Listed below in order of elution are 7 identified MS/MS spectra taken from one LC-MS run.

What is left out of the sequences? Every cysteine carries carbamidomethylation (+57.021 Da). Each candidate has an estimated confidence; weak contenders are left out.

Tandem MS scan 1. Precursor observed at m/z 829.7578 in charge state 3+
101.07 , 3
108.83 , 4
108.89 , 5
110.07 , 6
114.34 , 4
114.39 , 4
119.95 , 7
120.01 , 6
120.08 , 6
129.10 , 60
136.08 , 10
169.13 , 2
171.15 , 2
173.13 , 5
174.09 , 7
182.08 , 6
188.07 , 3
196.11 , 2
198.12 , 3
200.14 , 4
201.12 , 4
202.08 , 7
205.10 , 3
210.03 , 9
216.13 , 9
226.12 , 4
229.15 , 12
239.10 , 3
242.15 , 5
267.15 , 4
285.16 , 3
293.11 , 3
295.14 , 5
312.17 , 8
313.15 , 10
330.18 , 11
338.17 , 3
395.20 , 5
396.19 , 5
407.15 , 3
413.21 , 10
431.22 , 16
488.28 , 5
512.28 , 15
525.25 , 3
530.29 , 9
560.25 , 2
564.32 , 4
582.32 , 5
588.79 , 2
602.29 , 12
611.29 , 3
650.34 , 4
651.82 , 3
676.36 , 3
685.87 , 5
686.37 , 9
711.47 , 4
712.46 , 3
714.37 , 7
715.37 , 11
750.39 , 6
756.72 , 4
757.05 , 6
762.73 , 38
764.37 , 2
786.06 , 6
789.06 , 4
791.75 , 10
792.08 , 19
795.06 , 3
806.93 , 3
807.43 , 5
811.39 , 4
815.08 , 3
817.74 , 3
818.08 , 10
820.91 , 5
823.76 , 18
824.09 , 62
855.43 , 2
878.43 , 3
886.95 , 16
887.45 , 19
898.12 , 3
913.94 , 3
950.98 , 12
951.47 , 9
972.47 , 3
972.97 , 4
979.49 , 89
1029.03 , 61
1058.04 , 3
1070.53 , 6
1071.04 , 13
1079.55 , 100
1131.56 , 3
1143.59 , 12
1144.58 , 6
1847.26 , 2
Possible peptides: {"NSKTVGQCLETTAQRVPEREAL": "99%"}
Modified residues: only the fixed ones
Chemical formula: C102H175N33O37S
Calculated monoisotopic mass: 2486.2547 Da
Precursor mass error: -1.3 ppm
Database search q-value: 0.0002
Species: Homo sapiens
Marked peaks:
488.28,y4
714.37,y6
685.87,y12++
750.39,y13++
806.93,y14++
886.95,y15++
950.98,y16++
979.49,y17++
1029.03,y18++
1079.55,y19++
1143.59,y20++
762.73,y20+++
791.75,y21+++
202.08,b2
330.18,b3
431.22,b4
530.29,b5
715.37,b7
887.45,b16++
1070.53,y19-H2O++
1071.04,y19-NH3++
312.17,b3-H2O
313.15,b3-NH3
413.21,b4-H2O
512.28,b5-H2O
285.16,b6-H2O++
174.09,a2
823.76,precursor-H2O+++
824.09,precursor-NH3+++
173.13,int TV-CO
198.12,int SK-H2O
201.12,int TV
216.13,int SK
101.07,Imm-Q
807.43,y14++ isotope

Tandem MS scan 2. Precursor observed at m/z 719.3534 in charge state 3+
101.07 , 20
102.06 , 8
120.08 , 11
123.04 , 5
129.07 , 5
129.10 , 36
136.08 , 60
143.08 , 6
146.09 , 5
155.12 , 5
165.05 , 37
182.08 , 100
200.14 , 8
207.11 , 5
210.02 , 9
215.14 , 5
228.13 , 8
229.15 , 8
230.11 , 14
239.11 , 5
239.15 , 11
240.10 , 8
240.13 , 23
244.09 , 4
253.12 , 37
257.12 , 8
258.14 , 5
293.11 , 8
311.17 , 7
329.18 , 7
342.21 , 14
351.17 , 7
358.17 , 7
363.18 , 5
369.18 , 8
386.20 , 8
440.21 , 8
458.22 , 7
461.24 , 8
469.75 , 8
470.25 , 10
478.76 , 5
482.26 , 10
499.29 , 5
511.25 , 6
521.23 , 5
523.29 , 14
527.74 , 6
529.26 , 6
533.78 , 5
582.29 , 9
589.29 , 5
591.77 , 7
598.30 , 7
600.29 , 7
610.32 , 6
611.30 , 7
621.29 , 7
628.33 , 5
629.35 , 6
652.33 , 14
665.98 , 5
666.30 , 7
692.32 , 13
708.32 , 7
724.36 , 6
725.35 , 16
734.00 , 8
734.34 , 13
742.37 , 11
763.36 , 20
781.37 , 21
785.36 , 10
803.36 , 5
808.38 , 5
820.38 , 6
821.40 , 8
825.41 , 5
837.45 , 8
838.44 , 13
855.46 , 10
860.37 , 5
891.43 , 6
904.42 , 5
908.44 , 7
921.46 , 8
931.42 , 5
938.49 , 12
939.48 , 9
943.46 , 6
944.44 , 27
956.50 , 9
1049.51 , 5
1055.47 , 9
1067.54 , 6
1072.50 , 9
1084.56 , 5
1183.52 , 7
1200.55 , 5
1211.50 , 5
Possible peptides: {"QKEIENLTQQYEEKAAAY": "99%"}
Modified residues: none
Chemical formula: C94H146N24O34
Calculated monoisotopic mass: 2155.0433 Da
Precursor mass error: -2.3 ppm
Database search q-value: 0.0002
Species: Homo sapiens
Marked peaks:
182.08,y1
253.12,y2
523.29,y5
652.33,y6
781.37,y7
944.44,y8
1072.50,y9
1200.55,y10
386.20,b3
499.29,b4
628.33,b5
742.37,b6
855.46,b7
956.50,b8
478.76,b8++
1084.56,b9
763.36,y7-H2O
1055.47,y9-NH3
527.74,y9-H2O++
1183.52,y10-NH3
591.77,y10-H2O++
820.38,y14-H2O++
239.15,b2-H2O
240.13,b2-NH3
120.08,b2-H2O++
369.18,b3-NH3
482.26,b4-NH3
610.32,b5-H2O
611.30,b5-NH3
724.36,b6-H2O
725.35,b6-NH3
363.18,b6-NH3++
837.45,b7-H2O
838.44,b7-NH3
938.49,b8-H2O
939.48,b8-NH3
469.75,b8-H2O++
470.25,b8-NH3++
1067.54,b9-NH3
533.78,b9-H2O++
598.30,b10-NH3++
808.38,b13-H2O++
908.44,b15-NH3++
943.46,b16-H2O++
101.07,a1
143.08,int AA
200.14,int KA
215.14,int LT
228.13,int NL
230.11,int TQ
244.09,int EN
257.12,int QQ
258.14,int KE
293.11,int YE
311.17,int NLT-H2O
329.18,int NLT
342.21,int KAAA
358.17,int TQQ
458.22,int ENLT
521.23,int TQQY
102.06,Imm-E
136.08,Imm-Y

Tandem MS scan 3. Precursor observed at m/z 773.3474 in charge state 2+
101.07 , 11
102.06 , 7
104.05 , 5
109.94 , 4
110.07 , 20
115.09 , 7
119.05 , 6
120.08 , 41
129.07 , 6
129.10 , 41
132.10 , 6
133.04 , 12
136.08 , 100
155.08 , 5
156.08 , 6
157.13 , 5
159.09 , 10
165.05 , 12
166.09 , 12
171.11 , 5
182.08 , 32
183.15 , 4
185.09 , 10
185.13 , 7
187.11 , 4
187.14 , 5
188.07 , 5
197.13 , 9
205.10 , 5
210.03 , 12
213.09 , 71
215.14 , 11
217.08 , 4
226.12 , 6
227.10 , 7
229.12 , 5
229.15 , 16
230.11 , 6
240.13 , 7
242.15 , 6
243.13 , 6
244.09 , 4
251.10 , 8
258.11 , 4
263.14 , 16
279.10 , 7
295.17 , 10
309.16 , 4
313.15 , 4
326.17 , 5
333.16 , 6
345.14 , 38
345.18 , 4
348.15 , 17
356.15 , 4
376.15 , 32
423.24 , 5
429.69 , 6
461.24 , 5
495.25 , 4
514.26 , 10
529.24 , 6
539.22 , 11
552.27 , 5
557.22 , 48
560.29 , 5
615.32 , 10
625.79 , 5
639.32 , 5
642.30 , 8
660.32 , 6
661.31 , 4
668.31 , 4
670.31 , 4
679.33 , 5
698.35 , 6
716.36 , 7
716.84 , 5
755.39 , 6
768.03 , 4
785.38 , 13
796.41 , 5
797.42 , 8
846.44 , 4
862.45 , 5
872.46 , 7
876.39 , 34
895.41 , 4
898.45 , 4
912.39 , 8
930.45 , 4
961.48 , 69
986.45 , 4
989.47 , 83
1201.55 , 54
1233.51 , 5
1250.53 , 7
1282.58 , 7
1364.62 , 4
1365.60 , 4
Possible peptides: {"DREITTCLPDYY": "99%"}
Modified residues: only the fixed ones
Chemical formula: C67H100N16O24S
Calculated monoisotopic mass: 1544.6817 Da
Precursor mass error: -0.9 ppm
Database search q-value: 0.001
Species: Homo sapiens
Marked peaks:
182.08,y1
345.14,y2
557.22,y4
670.31,y5
514.26,b4
615.32,b5
716.36,b6
876.39,b7
989.47,b8
1201.55,b10
1364.62,b11
539.22,y4-H2O
698.35,b6-H2O
429.69,b7-H2O++
961.48,a8
326.17,int LPD
376.15,int PDY
102.06,Imm-E
133.04,Imm-C(cam)
136.08,Imm-Y

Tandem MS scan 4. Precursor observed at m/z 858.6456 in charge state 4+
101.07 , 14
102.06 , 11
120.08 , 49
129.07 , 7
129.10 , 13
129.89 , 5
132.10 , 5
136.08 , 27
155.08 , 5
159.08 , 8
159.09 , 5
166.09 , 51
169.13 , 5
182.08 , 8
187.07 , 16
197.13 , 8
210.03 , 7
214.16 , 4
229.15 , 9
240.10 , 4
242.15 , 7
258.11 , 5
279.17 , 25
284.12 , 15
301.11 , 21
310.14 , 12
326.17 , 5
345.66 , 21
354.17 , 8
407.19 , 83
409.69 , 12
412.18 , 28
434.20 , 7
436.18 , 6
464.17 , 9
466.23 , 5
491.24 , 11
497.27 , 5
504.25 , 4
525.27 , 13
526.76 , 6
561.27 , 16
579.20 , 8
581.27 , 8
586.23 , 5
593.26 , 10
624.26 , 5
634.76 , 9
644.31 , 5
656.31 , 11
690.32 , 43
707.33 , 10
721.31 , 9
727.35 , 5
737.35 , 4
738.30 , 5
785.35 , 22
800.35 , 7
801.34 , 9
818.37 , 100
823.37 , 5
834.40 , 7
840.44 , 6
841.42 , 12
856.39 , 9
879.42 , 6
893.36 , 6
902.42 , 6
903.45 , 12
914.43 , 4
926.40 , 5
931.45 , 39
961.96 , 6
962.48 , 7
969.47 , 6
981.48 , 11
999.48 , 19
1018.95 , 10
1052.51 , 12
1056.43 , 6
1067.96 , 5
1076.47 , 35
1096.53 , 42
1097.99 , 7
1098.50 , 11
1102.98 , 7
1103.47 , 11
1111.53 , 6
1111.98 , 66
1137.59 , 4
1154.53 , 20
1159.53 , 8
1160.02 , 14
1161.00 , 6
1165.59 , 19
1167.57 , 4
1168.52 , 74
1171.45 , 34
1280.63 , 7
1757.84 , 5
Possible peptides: {"DANYDGKEYDPVEARQGQDAIPPPDPGEQIF": "99%"}
Modified residues: none
Chemical formula: C150H219N39O54
Calculated monoisotopic mass: 3430.5590 Da
Precursor mass error: -1.6 ppm
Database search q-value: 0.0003
Species: Homo sapiens
Marked peaks:
166.09,y1
279.17,y2
902.42,y8
999.48,y9
1096.53,y10
187.07,b2
301.11,b3
464.17,b4
579.20,b5
893.36,b8
1056.43,b9
1171.45,b10
586.23,b10++
634.76,b11++
926.40,b16++
1018.95,b18++
1076.47,b19++
1111.98,b20++
1168.52,b21++
1102.98,b20-H2O++
1103.47,b20-NH3++
1159.53,b21-H2O++
1160.02,b21-NH3++
159.08,a2
436.18,a4
155.08,int PG
169.13,int PV-CO
197.13,int PV
214.16,int QI-CO
240.10,int EQ-H2O
242.15,int QI
258.11,int EQ
284.12,int PGE
310.14,int PPD
326.17,int PVE
407.19,int PPPD
412.18,int PGEQ
504.25,int PPPDP
525.27,int PGEQI
561.27,int PPPDPG
593.26,int PPDPGE
624.26,int PDPGEQ
101.07,Imm-Q
102.06,Imm-E
120.08,Imm-F
136.08,Imm-Y

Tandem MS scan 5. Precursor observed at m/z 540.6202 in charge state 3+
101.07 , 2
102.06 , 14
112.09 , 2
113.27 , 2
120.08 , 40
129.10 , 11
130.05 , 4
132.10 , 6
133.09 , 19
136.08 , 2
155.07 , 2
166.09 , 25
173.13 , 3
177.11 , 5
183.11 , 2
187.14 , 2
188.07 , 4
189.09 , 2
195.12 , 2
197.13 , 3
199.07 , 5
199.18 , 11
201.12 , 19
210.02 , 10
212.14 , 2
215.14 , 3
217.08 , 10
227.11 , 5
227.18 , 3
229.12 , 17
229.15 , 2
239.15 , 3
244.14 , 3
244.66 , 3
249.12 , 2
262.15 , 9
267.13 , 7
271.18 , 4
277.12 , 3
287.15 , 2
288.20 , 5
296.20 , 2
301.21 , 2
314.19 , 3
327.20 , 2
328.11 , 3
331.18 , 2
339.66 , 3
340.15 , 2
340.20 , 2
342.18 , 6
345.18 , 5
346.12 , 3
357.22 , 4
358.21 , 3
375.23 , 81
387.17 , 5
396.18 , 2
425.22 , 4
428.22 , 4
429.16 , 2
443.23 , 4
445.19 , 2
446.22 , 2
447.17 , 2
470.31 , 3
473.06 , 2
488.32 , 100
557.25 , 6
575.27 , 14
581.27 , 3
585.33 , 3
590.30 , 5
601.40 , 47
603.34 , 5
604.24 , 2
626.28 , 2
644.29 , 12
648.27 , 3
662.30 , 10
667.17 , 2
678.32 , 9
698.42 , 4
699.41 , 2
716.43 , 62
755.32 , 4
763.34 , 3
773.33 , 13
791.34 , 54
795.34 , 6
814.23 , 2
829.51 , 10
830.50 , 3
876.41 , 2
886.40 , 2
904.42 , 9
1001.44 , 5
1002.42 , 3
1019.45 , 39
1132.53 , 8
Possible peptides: {"KTDTESELDLISRL": "99%"}
Modified residues: none
Chemical formula: C68H118N18O27
Calculated monoisotopic mass: 1618.8414 Da
Precursor mass error: -1.6 ppm
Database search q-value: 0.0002
Species: Homo sapiens
Marked peaks:
132.10,y1
288.20,y2
375.23,y3
488.32,y4
244.66,y4++
601.40,y5
301.21,y5++
716.43,y6
829.51,y7
345.18,b3
446.22,b4
575.27,b5
662.30,b6
791.34,b7
396.18,b7++
904.42,b8
1019.45,b9
1132.53,b10
271.18,y2-NH3
357.22,y3-H2O
358.21,y3-NH3
470.31,y4-H2O
698.42,y6-H2O
212.14,b2-H2O
428.22,b4-H2O
557.25,b5-H2O
644.29,b6-H2O
773.33,b7-H2O
387.17,b7-H2O++
1001.44,b9-H2O
1002.42,b9-NH3
763.34,a7
173.13,int IS-CO
183.11,int IS-H2O
189.09,int TD-CO
199.07,int TD-H2O
199.18,int LI-CO
201.12,int IS
217.08,int TD
227.18,int LI
229.12,int LD
244.14,int SR
328.11,int DTE-H2O
346.12,int DTE
447.17,int TDTE
102.06,Imm-E
112.09,Imm-R-NH3

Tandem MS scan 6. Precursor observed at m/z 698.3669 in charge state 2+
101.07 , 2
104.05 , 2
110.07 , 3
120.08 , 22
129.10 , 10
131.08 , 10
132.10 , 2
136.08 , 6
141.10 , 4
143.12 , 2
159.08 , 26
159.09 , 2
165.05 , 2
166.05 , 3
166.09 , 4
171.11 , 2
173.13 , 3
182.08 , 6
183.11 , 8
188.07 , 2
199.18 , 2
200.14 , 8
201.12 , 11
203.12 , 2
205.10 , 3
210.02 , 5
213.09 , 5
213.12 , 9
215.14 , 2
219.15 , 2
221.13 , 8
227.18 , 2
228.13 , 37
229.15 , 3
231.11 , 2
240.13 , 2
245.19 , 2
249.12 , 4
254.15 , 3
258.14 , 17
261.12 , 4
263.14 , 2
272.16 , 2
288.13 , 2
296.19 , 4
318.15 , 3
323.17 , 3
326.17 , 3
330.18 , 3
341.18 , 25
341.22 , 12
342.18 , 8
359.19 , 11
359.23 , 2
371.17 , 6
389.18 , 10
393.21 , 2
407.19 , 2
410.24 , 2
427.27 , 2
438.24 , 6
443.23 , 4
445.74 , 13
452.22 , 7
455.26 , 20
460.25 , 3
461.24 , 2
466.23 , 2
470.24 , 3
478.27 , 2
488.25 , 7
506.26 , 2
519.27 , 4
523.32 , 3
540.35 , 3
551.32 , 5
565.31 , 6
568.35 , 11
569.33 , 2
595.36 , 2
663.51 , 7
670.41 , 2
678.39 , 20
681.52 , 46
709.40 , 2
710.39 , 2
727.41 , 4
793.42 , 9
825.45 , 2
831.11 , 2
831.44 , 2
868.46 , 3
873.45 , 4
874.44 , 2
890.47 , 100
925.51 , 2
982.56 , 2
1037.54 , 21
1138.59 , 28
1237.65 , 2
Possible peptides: {"SAVTFPDIIRNY": "99%"}
Modified residues: none
Chemical formula: C64H98N16O19
Calculated monoisotopic mass: 1394.7194 Da
Precursor mass error: -0.1 ppm
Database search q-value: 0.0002
Species: Homo sapiens
Marked peaks:
182.08,y1
452.22,y3
565.31,y4
678.39,y5
793.42,y6
890.47,y7
445.74,y7++
1037.54,y8
519.27,y8++
1138.59,y9
1237.65,y10
159.08,b2
258.14,b3
359.19,b4
506.26,b5
873.45,y7-NH3
240.13,b3-H2O
341.18,b4-H2O
488.25,b5-H2O
131.08,a2
478.27,a5
143.12,int AV-CO
171.11,int AV
173.13,int VT-CO
183.11,int VT-H2O
199.18,int II-CO
201.12,int VT
213.09,int PD
221.13,int TF-CO
227.18,int II
231.11,int TF-H2O
249.12,int TF
254.15,int AVT-H2O
272.16,int AVT
595.36,int PDIIR
709.40,int PDIIRN
120.08,Imm-F
136.08,Imm-Y

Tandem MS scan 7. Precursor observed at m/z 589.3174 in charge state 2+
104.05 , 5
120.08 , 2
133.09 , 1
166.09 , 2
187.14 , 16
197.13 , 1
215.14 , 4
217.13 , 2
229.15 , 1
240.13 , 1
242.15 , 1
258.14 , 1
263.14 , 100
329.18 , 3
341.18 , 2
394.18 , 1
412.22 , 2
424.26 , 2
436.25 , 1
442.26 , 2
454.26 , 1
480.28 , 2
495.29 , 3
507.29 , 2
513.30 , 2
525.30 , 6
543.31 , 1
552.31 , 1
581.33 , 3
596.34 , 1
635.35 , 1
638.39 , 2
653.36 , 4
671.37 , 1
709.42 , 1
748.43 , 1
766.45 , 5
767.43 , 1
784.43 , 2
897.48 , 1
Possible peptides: {"TIGSLALAGMPF": "90%"}
Modified residues: none
Chemical formula: C54H88N12O15S
Calculated monoisotopic mass: 1176.6213 Da
Precursor mass error: -0.9 ppm
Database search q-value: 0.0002
Species: Homo sapiens
Marked peaks:
166.09,y1
263.14,y2
394.18,y3
215.14,b2
543.31,b6
197.13,b2-H2O
341.18,b4-H2O
454.26,b5-H2O
525.30,b6-H2O
638.39,b7-H2O
709.42,b8-H2O
766.45,b9-H2O
897.48,b10-H2O
187.14,a2
240.13,int IGS-H2O
242.15,int LAG
258.14,int IGS
329.18,int GSLA
104.05,Imm-M
120.08,Imm-F

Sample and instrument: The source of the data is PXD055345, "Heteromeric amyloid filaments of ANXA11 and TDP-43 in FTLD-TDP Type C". The sample derives from Homo sapiens. Sarkosyl-insoluble filaments were extracted from cortex of individuals with FTLD-TDP Type C and analysed by chymotryptic peptide mass spectrometry. The aim was to identify the proteins that make up the filaments, including ANXA11 together with TDP-43. Runs are STAGE-tip peptide fractions from two individuals. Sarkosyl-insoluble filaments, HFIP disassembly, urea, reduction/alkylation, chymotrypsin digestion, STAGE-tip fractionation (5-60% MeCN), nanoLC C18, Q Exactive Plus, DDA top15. Conditions of this sample: material: prefrontal cortex, sarkosyl-insoluble filament extract; clinical group: FTLD-TDP type C; extract: sarkosyl-insoluble, chymotrypsin digest; fraction: 2. Digestion: chymotrypsin. How were the spectra acquired? On Q Exactive Plus, using HCD.